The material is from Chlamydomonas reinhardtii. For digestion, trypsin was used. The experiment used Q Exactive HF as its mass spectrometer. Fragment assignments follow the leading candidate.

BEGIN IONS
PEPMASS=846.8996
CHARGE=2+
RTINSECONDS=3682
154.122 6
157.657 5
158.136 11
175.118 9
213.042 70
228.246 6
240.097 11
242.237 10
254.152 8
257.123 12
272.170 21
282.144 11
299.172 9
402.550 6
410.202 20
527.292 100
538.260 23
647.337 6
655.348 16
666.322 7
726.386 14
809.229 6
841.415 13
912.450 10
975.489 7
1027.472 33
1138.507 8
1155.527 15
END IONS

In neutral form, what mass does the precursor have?
1691.785 Da, i.e. (m/z − 1.00728) × 2.

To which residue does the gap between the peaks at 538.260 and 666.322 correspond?
Observed difference: 128.062. Matching residue: glutamine (Q). Residue mass: 128.059.

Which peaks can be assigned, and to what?
y1	175.118
a3	254.152
QQ internal	257.123
y2	272.170
b3	282.144
GLQ internal	299.172
b4	410.202
y5	527.292
b5	538.260
y6	655.348
b6	666.322
y7	726.386
y8	841.415
y9	912.450
y10	1027.472
y11-NH3	1138.507
y11	1155.527

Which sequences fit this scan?
#1 (-17.03)-QGLQQQDADAQPSAPR 99%